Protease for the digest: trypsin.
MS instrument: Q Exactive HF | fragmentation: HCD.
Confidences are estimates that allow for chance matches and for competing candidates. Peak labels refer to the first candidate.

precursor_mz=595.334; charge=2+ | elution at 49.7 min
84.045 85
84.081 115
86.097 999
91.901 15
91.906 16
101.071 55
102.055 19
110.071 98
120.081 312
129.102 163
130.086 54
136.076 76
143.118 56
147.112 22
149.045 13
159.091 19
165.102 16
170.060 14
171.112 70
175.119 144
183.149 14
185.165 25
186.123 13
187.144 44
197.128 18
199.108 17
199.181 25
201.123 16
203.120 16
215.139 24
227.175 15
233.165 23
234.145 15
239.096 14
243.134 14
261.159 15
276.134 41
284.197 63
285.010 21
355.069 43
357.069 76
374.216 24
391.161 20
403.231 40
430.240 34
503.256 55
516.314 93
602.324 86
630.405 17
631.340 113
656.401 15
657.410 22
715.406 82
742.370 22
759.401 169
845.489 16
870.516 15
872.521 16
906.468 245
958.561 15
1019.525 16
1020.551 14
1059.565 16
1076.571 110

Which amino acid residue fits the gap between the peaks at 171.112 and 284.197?
The spacing of 113.085 matches leucine or isoleucine (L/I), whose residue mass is 113.084.

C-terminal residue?
Arginine, symbol R.

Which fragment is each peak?
84.045: immonium E-H2O, 86.097: immonium L/I, 101.071: immonium Q, 102.055: immonium E, 120.081: immonium F, 143.118: a2, 171.112: b2, 175.119: y1, 233.165: internal IF-CO, 261.159: internal IF, 276.134: internal FQ, 284.197: b3, 391.161: internal FQD, 403.231: y3, 516.314: y4, 631.340: y5, 742.370: y6-NH3, 759.401: y6, 906.468: y7, 1076.571: y9

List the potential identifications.
#1 IGIFQDLVER 99%

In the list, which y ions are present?
y1, y3, y4, y5, y6, y7 and y9.

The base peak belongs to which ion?
The peak at m/z 86.097 is the ion immonium L/I, which here means the immonium ion of leucine or isoleucine.

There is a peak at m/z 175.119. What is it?
m/z 175.119, ion y1, the last residue (R), charge 1+.